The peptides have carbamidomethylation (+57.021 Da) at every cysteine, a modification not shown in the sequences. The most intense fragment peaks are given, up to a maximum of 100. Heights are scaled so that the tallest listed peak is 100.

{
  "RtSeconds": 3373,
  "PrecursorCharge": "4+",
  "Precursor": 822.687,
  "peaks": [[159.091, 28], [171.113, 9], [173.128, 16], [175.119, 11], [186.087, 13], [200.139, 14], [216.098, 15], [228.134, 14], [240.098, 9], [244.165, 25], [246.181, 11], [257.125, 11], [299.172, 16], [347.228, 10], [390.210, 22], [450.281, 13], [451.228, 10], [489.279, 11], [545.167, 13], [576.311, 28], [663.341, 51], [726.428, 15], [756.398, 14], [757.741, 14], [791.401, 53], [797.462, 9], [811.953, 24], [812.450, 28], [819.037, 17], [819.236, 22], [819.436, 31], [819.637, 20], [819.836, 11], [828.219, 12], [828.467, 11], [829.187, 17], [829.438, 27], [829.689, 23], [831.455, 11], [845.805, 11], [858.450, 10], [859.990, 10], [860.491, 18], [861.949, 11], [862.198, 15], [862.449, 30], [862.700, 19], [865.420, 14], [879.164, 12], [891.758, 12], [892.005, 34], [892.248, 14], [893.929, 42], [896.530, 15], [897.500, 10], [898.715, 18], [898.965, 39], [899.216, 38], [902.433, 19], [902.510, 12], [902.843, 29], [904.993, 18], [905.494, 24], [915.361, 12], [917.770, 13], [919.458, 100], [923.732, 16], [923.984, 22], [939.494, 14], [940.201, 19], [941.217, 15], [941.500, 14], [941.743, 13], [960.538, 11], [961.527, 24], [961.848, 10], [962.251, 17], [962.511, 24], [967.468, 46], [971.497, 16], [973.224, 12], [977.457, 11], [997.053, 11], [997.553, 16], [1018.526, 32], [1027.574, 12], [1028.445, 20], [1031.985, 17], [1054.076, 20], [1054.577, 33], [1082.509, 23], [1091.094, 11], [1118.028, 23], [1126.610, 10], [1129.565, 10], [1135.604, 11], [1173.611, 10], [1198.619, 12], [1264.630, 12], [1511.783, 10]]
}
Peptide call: ANIKWLAVNKAQVGEWLANYVQQSSVTNR (99%)
Mods: none
Elemental formula: C147H231N43O43
Share of listed intensity explained: 37%
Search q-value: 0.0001
Measured neutral mass: 3286.719 Da
Residues whose order the peaks leave open: A1-N2, K4-L6, N9-E15, T27-N28
What each peak is: imm. W at 159.091; y1 at 175.119; b2 at 186.087; b3 at 299.172; y3 at 390.210; y8-H2O++ at 451.228; y4 at 489.279; y5 at 576.311; y6 at 663.341; b6 at 726.428; y7 at 791.401; b7 at 797.462; b15++ at 811.953; b15++ isotope at 812.450; b8 at 896.530; y8-NH3 at 902.433; b16++ at 904.993; b16++ isotope at 905.494; y8 at 919.458; b17++ at 961.527; y17-NH3++ at 967.468; b18++ at 997.053; b18++ isotope at 997.553; y9 at 1018.526; b19++ at 1054.076; b19++ isotope at 1054.577; b20-H2O++ at 1126.610; b20++ at 1135.604

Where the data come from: Species: Drosophila melanogaster. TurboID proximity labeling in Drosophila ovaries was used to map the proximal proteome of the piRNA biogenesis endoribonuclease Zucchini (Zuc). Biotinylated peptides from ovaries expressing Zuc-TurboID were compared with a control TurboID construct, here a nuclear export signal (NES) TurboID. The digesting enzyme was trypsin. MS instrument: Orbitrap Eclipse | fragmentation: HCD.